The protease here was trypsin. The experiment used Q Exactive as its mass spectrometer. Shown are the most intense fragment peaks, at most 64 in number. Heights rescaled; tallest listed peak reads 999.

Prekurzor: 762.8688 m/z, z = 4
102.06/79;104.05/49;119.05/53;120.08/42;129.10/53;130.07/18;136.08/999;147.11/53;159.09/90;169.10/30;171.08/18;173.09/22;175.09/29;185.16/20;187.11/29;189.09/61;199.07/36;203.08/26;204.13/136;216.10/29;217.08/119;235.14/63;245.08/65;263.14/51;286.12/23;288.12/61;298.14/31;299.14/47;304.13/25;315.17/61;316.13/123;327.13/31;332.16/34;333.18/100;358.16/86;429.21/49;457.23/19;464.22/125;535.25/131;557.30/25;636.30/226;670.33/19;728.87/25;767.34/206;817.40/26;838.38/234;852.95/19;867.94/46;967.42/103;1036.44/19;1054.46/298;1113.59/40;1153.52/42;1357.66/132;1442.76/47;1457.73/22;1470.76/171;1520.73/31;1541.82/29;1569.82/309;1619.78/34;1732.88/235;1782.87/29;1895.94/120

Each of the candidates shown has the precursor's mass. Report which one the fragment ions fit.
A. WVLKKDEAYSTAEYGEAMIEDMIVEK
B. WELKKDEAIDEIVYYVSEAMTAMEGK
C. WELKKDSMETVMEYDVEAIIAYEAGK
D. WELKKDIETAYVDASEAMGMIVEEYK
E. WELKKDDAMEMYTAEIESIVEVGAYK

B, peptide WELKKDEAIDEIVYYVSEAMTAMEGK. The matched b and y ions number 1 for A, 20 for B, 4 for C, 3 for D and 3 for E.

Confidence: firm, 99%
Fragment matches: 102.06: E immonium, 104.05: M immonium, 129.10: y1-H2O, 136.08: Y immonium, 147.11: y1, 159.09: W immonium, 173.09: int. TA, 175.09: int. AM-CO, 187.11: y2-NH3, 189.09: int. SE-CO, 199.07: int. SE-H2O, 203.08: int. AM, 204.13: y2, 217.08: int. SE, 235.14: int. VY-CO, 245.08: int. DE, 263.14: int. VY, 286.12: int. AMT-H2O, 288.12: int. SEA, 299.14: int. YY-CO, 304.13: int. AMT, 315.17: y3-H2O, 316.13: b2, 327.13: int. YY, 333.18: y3, 358.16: int. IDE, 429.21: b3, 457.23: int. DEIV, 464.22: y4, 535.25: y5, 557.30: b9(2+), 636.30: y6, 670.33: b11-H2O(2+), 767.34: y7, 838.38: y8, 967.42: y9, 1036.44: y10-H2O, 1054.46: y10, 1113.59: b9, 1153.52: y11, 1357.66: b11, 1442.76: a12, 1470.76: b12, 1541.82: a13, 1569.82: b13, 1732.88: b14, 1895.94: b15